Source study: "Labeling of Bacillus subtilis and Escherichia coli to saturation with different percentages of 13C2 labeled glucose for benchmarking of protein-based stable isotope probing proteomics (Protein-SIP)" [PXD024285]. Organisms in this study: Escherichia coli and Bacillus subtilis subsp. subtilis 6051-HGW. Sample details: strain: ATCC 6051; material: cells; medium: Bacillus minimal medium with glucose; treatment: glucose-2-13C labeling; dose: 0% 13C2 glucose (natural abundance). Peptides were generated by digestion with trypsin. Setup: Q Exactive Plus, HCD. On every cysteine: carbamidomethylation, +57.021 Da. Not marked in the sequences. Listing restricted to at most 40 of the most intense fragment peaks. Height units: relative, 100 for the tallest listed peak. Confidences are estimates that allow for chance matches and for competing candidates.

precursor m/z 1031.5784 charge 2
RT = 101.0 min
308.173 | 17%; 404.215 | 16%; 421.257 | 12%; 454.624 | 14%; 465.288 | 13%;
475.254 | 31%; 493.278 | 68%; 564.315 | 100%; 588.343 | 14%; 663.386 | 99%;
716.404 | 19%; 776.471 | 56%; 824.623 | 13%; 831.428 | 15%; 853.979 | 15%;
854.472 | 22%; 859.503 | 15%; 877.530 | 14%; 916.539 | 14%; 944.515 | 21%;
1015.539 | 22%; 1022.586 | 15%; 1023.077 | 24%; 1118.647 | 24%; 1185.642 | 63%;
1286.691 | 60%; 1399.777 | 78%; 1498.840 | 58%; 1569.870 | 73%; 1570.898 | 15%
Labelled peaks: internal HAV at 308.173 | y3+ at 404.215 | internal IHAV at 421.257 | y4+ at 475.254 | b4+ at 493.278 | b5+ at 564.315 | y5+ at 588.343 | b6+ at 663.386 | y6+ at 716.404 | b7+ at 776.471 | y7+ at 831.428 | y16++ at 853.979 | b8-H2O+ at 859.503 | b8+ at 877.530 | b9-H2O+ at 916.539 | y8+ at 944.515 | y9+ at 1015.539 | p-H2O++ at 1022.586 | p-NH3++ at 1023.077 | b11+ at 1118.647 | y11+ at 1185.642 | y12+ at 1286.691 | y13+ at 1399.777 | y14+ at 1498.840 | y15+ at 1569.870 | b15-NH3+ at 1570.898
Ranked matches:
- EIIHAVLTGLALDQLAEQK 99%
Modified residues: none | Chemical formula: C92H156N24O29 | Precursor mass error: -2.3 ppm | Intensity explained: 94% | Protein's organism: Bacillus subtilis | Precursor neutral mass: 2061.142 Da | Order taken from the database: E1-I3, G9-L10, E17-K19